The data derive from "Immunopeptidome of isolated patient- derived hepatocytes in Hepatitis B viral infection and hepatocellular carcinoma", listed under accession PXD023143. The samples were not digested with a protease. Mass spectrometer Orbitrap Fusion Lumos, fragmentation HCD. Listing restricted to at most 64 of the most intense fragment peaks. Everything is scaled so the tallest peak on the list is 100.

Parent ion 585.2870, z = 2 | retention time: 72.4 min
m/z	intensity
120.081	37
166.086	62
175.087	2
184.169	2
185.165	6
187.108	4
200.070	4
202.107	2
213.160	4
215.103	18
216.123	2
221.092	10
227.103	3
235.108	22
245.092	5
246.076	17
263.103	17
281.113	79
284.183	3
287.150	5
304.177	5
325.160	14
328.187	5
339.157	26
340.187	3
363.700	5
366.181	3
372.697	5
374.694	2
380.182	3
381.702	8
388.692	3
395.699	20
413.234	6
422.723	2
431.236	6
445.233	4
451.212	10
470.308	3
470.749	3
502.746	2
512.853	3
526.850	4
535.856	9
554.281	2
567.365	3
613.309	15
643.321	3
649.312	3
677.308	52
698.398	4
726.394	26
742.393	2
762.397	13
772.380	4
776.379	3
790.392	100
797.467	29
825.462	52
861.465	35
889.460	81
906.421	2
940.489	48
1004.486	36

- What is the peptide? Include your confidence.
  FRM(ox)PELVDF (confident)

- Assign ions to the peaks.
  y1 at 166.086; y2 at 281.113; y3 at 380.182; b2 at 304.177; b3 at 451.212; b5 at 677.308; b5^2 at 339.157; b6 at 790.392; b6^2 at 395.699; b7 at 889.460; b7^2 at 445.233; b8 at 1004.486; b8^2 at 502.746; y2-H2O at 263.103; b2-NH3 at 287.150; b5-CH4SO at 613.309; b6-CH4SO at 726.394; b6-H2O at 772.380; b7-CH4SO at 825.462; b8-CH4SO at 940.489; a5 at 649.312; a6 at 762.397; a7 at 861.465; int. LV-CO at 185.165; int. VD-CO at 187.108; int. LV at 213.160; int. VD at 215.103; int. PE at 227.103; int. LVD at 328.187; int. PEL at 340.187; int. PELVD at 554.281; immonium F at 120.081

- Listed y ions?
  y1, y2 and y3.

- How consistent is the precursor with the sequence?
  The calculated m/z equals 585.2866; accordingly, the error equals +0.7 ppm.